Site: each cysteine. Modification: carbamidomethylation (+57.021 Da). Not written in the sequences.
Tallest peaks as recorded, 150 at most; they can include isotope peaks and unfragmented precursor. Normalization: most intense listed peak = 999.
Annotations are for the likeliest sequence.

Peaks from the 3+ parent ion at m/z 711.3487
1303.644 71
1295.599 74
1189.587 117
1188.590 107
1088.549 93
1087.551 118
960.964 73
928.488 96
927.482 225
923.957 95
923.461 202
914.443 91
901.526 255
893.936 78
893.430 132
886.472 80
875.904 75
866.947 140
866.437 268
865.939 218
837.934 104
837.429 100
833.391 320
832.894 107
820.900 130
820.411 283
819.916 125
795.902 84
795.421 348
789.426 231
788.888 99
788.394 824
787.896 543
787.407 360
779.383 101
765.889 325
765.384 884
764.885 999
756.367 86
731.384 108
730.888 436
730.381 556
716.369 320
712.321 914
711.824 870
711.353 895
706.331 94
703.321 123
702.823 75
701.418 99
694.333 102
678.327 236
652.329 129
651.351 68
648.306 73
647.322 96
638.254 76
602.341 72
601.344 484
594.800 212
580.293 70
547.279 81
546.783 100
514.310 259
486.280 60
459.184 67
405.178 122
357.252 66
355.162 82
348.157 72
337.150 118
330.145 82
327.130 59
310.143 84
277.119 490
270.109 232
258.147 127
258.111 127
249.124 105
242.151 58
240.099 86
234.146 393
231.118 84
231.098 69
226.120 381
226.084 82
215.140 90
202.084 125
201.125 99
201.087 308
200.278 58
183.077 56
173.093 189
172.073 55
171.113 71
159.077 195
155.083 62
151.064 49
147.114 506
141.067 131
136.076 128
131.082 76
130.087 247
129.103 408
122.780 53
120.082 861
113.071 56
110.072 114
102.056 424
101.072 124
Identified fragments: y1 147.114, y2 2+ 131.082, y4 514.310, y5 601.344, y6 716.369, y7 787.407, y8 886.472, y10 1087.551, y11 1188.590, y11 2+ 594.800, y12 2+ 651.351, y14 2+ 730.381, y15 2+ 787.896, y16 2+ 837.429, y17 2+ 865.939, b2 159.077, b5 459.184, y1-H2O 129.103, y1-NH3 130.087, y15-NH3 2+ 779.383, y18-NH3 2+ 914.443, b2-H2O 141.067, b3-H2O 270.109, immonium E 102.056, y14 2+ 13C 730.888, y14 2+ 13C2 731.384, y15 2+ 13C 788.394, y16 2+ 13C 837.934, y17 2+ 13C 866.437, y17 2+ 13C2 866.947, y10 13C 1088.549, y11 13C 1189.587
Peptide call: GTENGVN[Deamidated]GTLTSNVADSPRNK
Certainty: almost certain
Alternatives: none
Modified residues: deamidation on N7
Monoisotopic mass: 2131.0142 Da
Precursor error: +4.7 ppm
Matched intensity: 35%
Backbone bonds with an ion: 15 of 20
From protein: Translocating chain-associated membrane protein 1 (TRAM1, Q15629)
Residues: 349-369
Species: Homo sapiens
Measured neutral mass: 2131.024 Da

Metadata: Material from Homo sapiens was analysed. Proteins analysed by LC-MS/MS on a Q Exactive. Sample conditions: method: Q Exactive, LC-MS/MS. The digestion used trypsin. Peptides were fragmented with HCD.